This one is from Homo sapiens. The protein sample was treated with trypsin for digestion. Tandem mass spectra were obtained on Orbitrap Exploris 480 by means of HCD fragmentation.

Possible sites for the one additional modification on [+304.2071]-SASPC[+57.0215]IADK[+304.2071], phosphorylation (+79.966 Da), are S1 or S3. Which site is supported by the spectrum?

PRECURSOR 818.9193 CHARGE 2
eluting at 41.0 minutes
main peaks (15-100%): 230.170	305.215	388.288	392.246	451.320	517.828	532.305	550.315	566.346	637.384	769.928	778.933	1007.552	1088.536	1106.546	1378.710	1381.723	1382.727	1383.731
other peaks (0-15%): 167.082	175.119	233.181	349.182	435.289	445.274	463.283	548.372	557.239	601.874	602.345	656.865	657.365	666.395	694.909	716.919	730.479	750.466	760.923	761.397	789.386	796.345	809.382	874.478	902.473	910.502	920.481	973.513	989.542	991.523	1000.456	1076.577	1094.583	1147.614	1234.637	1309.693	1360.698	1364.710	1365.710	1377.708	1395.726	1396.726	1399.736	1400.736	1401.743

The evidence from b1+ at 392.246 and b2+ at 463.283 fits S3 and not S1. The answer is S3, corresponding to [+304.2071]-SAS[+79.9663]PC[+57.0215]IADK[+304.2071].

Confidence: confident
Explained peaks: 305.215 = intact tag, 392.246 = b1+, 435.289 = a2+, 445.274 = b2-H2O+, 451.320 = y1+, 463.283 = b2+, 532.305 = b3-H3PO4+, 557.239 = internal PC[+57.0215]IAD, 566.346 = y2+, 637.384 = y3+, 750.466 = y4+, 769.928 = parent-H3PO4++, 789.386 = b5-H3PO4+, 902.473 = b6-H3PO4+, 910.502 = y5+, 973.513 = b7-H3PO4+, 989.542 = y6-H2O+, 1000.456 = b6+, 1007.552 = y6+, 1076.577 = y7-H3PO4+, 1088.536 = b8-H3PO4+, 1147.614 = y8-H3PO4+